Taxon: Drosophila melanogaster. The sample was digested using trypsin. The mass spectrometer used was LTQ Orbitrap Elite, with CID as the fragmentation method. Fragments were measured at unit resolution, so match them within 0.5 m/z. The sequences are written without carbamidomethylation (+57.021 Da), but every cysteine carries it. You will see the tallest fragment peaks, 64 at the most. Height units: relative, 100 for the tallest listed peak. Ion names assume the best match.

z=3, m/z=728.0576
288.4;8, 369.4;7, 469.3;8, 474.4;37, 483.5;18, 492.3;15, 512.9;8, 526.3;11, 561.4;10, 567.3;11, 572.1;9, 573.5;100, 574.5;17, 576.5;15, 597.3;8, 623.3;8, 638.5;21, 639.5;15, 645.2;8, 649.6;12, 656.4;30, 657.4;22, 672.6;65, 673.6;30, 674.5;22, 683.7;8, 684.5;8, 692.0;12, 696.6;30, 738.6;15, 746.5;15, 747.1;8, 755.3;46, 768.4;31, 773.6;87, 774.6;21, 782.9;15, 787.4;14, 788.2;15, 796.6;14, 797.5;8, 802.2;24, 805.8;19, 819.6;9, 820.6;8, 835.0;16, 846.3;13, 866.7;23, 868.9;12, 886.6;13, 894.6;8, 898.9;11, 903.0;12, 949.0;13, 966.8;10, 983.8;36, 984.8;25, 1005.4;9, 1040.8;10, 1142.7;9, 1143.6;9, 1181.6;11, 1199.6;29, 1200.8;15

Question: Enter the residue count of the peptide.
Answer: It has 20 residues.

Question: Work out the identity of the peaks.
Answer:
mz,ion
288.4,y2
474.4,y4
573.5,y5
672.6,y6
773.6,y7
886.6,y8
983.8,y9
1040.8,y10
755.3,y14^2
819.6,y15^2
1142.7,b10
572.1,b10^2
1199.6,b11
805.8,b15^2
656.4,b6-H2O
696.6,b13-H2O^2
796.6,b15-H2O^2
898.9,y17^2 or b17^2
574.5,y5 13C
673.6,y6 13C
774.6,y7 13C
984.8,y9 13C

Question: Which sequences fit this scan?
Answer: EKEASEPIEEGPLTVVSVLR 99%

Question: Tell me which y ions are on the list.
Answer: y2, y4, y5, y6, y7, y8, y9, y10, y14 and y15.

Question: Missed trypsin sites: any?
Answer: 1 found, after K2.

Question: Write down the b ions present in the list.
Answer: b10, b11 and b15.

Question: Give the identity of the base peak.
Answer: mz=573.5; ion=y5; description=the last 5 residues (VSVLR), charge 1+